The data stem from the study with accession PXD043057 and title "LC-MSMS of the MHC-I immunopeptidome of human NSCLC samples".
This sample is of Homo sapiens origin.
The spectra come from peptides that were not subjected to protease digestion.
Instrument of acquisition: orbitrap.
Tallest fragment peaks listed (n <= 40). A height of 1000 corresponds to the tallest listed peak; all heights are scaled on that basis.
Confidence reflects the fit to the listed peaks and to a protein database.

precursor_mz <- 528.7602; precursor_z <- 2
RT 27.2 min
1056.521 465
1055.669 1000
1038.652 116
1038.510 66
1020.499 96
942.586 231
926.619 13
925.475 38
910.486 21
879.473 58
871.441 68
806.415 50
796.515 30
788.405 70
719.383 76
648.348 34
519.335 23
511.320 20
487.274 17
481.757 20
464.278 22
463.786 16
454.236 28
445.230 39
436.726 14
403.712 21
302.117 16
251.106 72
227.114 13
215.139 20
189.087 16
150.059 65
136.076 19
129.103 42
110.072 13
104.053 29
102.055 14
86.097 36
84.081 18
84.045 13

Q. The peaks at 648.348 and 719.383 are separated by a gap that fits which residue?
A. Taking the difference yields 71.035, in agreement with alanine (A), residue mass 71.037.

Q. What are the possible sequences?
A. SRFKEASTM [99%]

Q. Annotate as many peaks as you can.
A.
150.06,y1 +M
251.11,y2 +T
648.35,b5
719.38,b6 +A
806.42,b7 +S
403.71,b7 2+
454.24,b8 2+ +T
227.11,b2-NH3
788.41,b7-H2O
445.23,b8-H2O 2+
1056.52,p
84.05,immonium E-H2O
84.08,immonium K-NH3
102.06,immonium E
104.05,immonium M

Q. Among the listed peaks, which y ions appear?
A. y1 and y2.

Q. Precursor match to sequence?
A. Error -1.1 ppm vs. calculated m/z 528.7608.

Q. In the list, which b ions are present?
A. b5, b6, b7 and b8.